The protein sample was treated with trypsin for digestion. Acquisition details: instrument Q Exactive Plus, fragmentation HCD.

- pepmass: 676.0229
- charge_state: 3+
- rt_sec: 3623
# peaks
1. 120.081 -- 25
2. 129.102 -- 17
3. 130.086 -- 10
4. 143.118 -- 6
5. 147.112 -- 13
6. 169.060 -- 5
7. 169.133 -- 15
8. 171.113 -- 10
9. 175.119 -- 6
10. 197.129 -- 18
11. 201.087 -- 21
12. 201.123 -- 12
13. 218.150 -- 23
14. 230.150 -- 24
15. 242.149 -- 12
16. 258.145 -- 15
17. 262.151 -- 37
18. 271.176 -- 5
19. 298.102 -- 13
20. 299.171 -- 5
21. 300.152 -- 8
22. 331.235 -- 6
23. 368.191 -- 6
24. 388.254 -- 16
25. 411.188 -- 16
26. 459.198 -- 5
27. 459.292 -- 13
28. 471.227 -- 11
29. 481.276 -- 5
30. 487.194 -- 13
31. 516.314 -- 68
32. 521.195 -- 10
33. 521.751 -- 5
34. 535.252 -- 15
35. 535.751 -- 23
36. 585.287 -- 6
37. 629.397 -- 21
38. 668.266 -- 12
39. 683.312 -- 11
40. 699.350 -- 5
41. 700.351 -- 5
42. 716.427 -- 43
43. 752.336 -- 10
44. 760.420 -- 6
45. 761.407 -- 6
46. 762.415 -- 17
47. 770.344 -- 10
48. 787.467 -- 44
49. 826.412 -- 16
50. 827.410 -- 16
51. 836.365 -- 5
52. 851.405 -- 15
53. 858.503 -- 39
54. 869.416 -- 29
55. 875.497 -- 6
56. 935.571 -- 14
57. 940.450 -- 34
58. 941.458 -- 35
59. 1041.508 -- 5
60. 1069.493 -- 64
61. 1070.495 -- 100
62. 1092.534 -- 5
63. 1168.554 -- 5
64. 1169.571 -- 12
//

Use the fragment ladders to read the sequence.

The precursor's neutral mass is 2025.047 Da, given m/z 676.0229 and charge 3+.

y ladder, read from the C-terminal end, beginning with water plus a proton (19.018):
y1 147.112: +128.094 = K
y2 218.150: +71.038 = A
y3 331.235: +113.085 = L/I
y4 388.254: +57.019 = G
y5 459.292: +71.038 = A
y6 516.314: +57.022 = G
y7 629.397: +113.083 = L/I
y8 716.427: +87.030 = S
y9 787.467: +71.040 = A
y10 858.503: +71.036 = A
Step from the final y ion to the whole peptide (MH+): 1167.55 = a gap, not read here

Start at 1.007 (a proton) and follow the b series from the N-terminus:
b? 487.194: +486.187 = a gap, not read here
b? 683.312: +196.118 = perhaps P + V (order unknown)
b? 770.344: +87.032 = S
b? 869.416: +99.072 = V
b? 940.450: +71.034 = A
b? 1069.493: +129.043 = E
b? 1168.554: +99.061 = V

From these steps alone: <486.187><196.118>SVAEVAASLGAGLAK. L = Leu or Ile.

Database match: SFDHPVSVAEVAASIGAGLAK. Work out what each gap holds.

Gap 486.187 -> SFDH (486.186)
Gap 196.118 -> PV (196.121)
The whole peptide comes to 2025.053 Da, against 2025.047 measured.

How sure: 99%
Labelled peaks: 120.08 (Imm-F), 129.10 (y1-H2O), 130.09 (y1-NH3), 143.12 (int(VA-CO)), 147.11 (y1), 169.13 (int(PV-CO)), 171.11 (int(VA)), 197.13 (int(PV)), 201.09 (int(AE)), 201.12 (y2-NH3), 218.15 (y2), 230.15 (y5++), 242.15 (int(VAA)), 258.15 (int(SVA)), 299.17 (int(IGAG)), 331.24 (y3), 388.25 (y4), 459.20 (a4), 459.29 (y5), 487.19 (b4), 516.31 (y6), 535.25 (b10++), 629.40 (y7), 683.31 (b6), 716.43 (y8), 752.34 (b7-H2O), 770.34 (b7), 787.47 (y9), 851.41 (b8-H2O), 858.50 (y10), 869.42 (b8), 940.45 (b9), 941.46 (b9 isotope), 1069.49 (b10), 1168.55 (b11)